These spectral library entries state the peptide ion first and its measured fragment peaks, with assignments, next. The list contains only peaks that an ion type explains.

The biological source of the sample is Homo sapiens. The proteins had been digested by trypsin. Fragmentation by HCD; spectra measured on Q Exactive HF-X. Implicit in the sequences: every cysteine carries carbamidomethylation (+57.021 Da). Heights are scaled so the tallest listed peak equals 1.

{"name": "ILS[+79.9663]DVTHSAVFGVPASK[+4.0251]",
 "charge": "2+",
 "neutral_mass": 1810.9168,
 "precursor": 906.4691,
 "m_z": [201.12,220.16,227.18,238.17,256.13,296.20,309.21,388.25,406.26,411.22,505.33,510.29,552.31,562.35,602.84,605.32,611.35,709.42,709.88,744.39,748.40,793.39,800.94,808.49,835.44,857.48,879.52,966.56,1005.54,1103.62,1152.61,1204.67,1209.63,1303.75,1308.70,1406.67,1476.81],
 "int": [0.020,0.051,0.020,0.186,0.109,0.032,0.041,0.081,1.000,0.048,0.026,0.052,0.027,0.069,0.021,0.038,0.037,0.109,0.028,0.176,0.066,0.026,0.057,0.038,0.055,0.784,0.057,0.124,0.133,0.100,0.076,0.095,0.150,0.028,0.386,0.050,0.029],
 "assignment": ["int(VT)","y2-H2O","b2","y2","int(PAS)","b3-H3PO4","y3","y4-H2O","y4","b4-H3PO4","y5","b5-H3PO4","y11++","y6","y12++","b12-H3PO4++","b6-H3PO4","y7","y14++","y15-H3PO4++","b7-H3PO4","y15++","y16-H3PO4++","y8","b8-H3PO4","prec-H3PO4++","y9","y10","b10-H3PO4","y11","b11-H3PO4","y12","b12-H3PO4","y13","b13-H3PO4","b13","b15-H3PO4"]}
Estimated confidence: almost certain

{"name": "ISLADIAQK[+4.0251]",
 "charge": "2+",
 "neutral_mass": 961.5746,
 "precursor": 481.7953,
 "m_z": [200.10,201.12,229.12,261.19,262.17,272.16,279.20,296.20,300.16,313.19,350.23,371.20,385.24,387.19,413.24,463.32,500.27,578.35,649.38,762.47,849.50],
 "int": [0.058,0.474,0.048,0.101,0.151,0.047,0.171,0.113,0.217,0.037,0.370,0.109,0.063,0.124,0.043,0.252,0.071,0.336,0.585,0.604,1.000],
 "assignment": ["int(AQ)","b2","int(DI)","y2-H2O","y2-NH3","int(SLA)","y2","b3-H2O","int(LAD)","int(IAQ)","y3","int(ADIA)","b4","int(SLAD)","int(LADI)","y4","b5","y5","y6","y7","y8"]}
Estimated confidence: almost certain